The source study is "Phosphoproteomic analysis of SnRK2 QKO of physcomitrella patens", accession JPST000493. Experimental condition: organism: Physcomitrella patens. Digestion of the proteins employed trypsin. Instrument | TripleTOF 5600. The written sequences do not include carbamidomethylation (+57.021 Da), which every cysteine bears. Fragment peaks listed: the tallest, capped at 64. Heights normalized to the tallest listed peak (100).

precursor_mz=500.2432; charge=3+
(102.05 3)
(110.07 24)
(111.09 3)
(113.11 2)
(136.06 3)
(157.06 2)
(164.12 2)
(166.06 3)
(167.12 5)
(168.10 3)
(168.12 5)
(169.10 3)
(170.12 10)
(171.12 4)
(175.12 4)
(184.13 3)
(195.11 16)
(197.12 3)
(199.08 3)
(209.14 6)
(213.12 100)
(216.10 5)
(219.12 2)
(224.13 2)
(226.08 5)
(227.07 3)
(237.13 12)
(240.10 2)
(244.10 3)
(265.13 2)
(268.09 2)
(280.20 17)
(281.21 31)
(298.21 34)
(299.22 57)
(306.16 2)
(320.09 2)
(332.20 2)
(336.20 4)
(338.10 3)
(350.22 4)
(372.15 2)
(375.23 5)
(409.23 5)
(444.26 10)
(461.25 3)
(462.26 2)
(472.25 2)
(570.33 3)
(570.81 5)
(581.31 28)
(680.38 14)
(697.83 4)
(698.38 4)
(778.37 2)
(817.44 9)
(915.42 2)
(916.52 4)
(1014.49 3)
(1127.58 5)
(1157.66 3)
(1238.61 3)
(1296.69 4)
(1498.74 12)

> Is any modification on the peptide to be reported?
Yes. The peptide carries the following: phosphorylation on S9.

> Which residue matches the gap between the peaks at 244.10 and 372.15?
Measured gap 128.05 versus residue mass 128.06: a match to glutamine (Q).

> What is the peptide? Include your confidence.
NEQLVHVHS[+79.9663]LSR (highly likely, 95%) or NEQLVHVHSLS[+79.9663]R (less likely, 5%)

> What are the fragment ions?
[(102.05, "imm(E)"), (110.07, "imm(H)"), (175.12, "y1"), (216.10, "a2"), (226.08, "b2-H2O"), (244.10, "b2"), (336.20, "int VHV"), (350.22, "int LVH"), (372.15, "b3"), (375.23, "y3"), (409.23, "y7-H3PO4(2+)"), (444.26, "y4-H3PO4"), (581.31, "y5-H3PO4"), (680.38, "y6-H3PO4"), (778.37, "y6"), (817.44, "y7-H3PO4"), (915.42, "y7"), (916.52, "y8-H3PO4"), (1014.49, "y8"), (1127.58, "y9"), (1157.66, "y10-H3PO4"), (1238.61, "y10-NH3")]

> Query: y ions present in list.
y1, y3, y6, y7, y8 and y9.